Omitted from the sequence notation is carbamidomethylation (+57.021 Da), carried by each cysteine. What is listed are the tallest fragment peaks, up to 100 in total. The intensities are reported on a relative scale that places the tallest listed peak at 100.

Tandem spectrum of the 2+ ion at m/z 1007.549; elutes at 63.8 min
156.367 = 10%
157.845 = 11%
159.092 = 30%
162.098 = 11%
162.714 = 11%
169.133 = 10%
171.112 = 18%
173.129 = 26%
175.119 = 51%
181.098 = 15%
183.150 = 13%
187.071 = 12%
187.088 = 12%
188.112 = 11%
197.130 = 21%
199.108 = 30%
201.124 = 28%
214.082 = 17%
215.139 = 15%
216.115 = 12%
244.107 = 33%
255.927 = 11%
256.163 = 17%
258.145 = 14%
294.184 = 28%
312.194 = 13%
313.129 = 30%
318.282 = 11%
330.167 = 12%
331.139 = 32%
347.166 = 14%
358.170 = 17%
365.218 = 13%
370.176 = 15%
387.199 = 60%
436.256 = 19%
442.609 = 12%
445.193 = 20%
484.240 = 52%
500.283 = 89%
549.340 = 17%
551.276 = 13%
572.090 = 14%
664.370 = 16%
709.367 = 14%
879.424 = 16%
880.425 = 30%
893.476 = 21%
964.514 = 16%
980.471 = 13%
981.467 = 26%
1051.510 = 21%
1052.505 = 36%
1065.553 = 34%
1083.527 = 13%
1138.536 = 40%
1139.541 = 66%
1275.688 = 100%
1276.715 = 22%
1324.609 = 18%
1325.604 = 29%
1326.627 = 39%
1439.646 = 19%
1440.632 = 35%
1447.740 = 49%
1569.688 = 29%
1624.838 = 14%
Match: AALPTIGDPITATQLAN[Deamidated]FAK
How sure: high
PTMs: deamidation on N17; Molecular formula: C91H148N22O29; Calculated monoisotopic mass: 2013.0783 Da; Explained intensity: 25%; Cleavages seen: 9 of 19; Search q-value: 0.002; Order taken from the database: A1-L3, P4-I6, G7-D8, P9-I10, T13-Q14, A16-N17, F18-K20
Fragment annotation:
365.218: y3 +FAK
551.276: y5 +AN[Deamidated]
664.370: y6 +L
893.476: y8 +TQ
964.514: y9 +A
1065.553: y10 +T
1275.688: y12 +PI
1447.740: y14 +GD
256.163: b3 +AAL
201.124: y2-NH3
436.256: b5-H2O
549.340: b6-H2O
312.194: int LPT
484.240: int PTIGD

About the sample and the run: Recorded for this sample: organism: Pseudodiploria clivosa; material: coral nubbin (tissue with skeleton). Protease used: trypsin. Which instrument? Orbitrap Fusion Lumos.